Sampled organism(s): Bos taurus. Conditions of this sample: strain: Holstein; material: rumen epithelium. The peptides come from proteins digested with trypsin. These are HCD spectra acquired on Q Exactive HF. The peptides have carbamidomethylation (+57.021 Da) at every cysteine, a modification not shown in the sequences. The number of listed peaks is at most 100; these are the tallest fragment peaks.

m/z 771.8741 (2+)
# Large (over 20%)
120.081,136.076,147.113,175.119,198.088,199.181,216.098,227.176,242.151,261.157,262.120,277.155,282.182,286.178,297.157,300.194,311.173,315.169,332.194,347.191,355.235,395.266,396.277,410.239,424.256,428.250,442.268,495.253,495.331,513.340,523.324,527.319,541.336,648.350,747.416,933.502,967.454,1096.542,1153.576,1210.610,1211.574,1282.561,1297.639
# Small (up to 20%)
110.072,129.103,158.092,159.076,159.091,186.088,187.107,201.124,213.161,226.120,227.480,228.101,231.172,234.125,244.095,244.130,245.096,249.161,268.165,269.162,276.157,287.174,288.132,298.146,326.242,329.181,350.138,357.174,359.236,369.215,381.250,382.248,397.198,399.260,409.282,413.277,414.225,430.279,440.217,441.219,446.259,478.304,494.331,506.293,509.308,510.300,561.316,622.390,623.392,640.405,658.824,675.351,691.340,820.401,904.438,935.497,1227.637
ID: ASSSGGYWVSMAAIR, 0.99
Mods: none | Chemical formula: C67H103N19O21S | Monoisotopic mass: 1541.7297 Da | Precursor error: +2.6 ppm | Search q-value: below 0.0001 | From protein: Adipocyte plasma membrane-associated protein (APMAP, Q3T0E5) | Protein positions: 309-323 | Neutral mass: 1541.734 Da
Peaks accounted for:
  933.502 y8
  648.350 y6
  747.416 y7
  175.119 y1
  1096.542 y9
  1210.610 y11
  1153.576 y10
  136.076 imm Y
  1297.639 y12
  159.091 imm W
  561.316 y5
  158.092 y1-NH3
  159.076 b2
  228.101 b3-H2O
  359.236 y3
  430.279 y4
Further peaks fit a co-eluting peptide: FNADEFENMVAEK, 2+, precursor 772.34. Ions: y1 147.113, b2 262.120, y2 276.157, y3 347.191, y4 446.259, y6 691.340, y8 967.454, y11 1282.561